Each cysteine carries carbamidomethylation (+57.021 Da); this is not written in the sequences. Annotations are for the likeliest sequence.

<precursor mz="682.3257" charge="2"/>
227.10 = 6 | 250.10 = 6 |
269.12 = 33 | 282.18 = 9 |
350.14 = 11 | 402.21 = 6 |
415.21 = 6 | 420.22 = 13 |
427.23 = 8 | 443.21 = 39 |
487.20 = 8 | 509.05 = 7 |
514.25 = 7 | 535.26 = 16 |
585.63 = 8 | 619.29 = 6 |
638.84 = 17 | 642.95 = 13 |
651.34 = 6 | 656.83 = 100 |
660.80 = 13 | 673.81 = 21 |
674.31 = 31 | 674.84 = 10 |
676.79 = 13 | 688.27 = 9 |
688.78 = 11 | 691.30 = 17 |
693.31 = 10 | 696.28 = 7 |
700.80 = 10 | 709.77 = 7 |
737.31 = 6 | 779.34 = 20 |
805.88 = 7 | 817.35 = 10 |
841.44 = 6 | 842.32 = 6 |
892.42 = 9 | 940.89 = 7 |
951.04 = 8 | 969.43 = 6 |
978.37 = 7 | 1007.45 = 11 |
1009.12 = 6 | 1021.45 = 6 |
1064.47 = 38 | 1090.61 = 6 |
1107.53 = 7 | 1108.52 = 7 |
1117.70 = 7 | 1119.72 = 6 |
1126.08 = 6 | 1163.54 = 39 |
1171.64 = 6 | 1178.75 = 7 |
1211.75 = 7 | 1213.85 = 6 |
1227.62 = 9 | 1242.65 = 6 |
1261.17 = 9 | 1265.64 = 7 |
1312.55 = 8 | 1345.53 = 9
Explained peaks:
b3-H2O+	282.18
prec-NH3++	673.81
prec-NH3++ 13C	674.31
y6+	779.34
y7+	892.42
b9-H2O+	969.43
y8+	1007.45
y9+	1064.47
y10+	1163.54
Best match: VTVGDIQCNTEK
Confidence: good
Also possible: none
Mods: only the fixed ones
Theoretical neutral mass: 1362.6449 Da
Error: -5.9 ppm
Share of listed intensity explained: 23%
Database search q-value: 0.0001
From protein: Methionine--tRNA ligase (metG, A0A1N5SGL3)
Position in protein: 638-649
Protein's organism: Cuniculiplasma divulgatum
Neutral mass: 1362.637 Da
Stretches of unproven order: V1-T2, Q7-K12

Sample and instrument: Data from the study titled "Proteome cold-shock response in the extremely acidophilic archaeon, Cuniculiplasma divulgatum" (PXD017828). Biological source: Cuniculiplasma divulgatum. Experimental condition: strain: S5 (JCM 30642T); material: cells; medium: modified DSMZ medium 88. Proteins were digested with trypsin.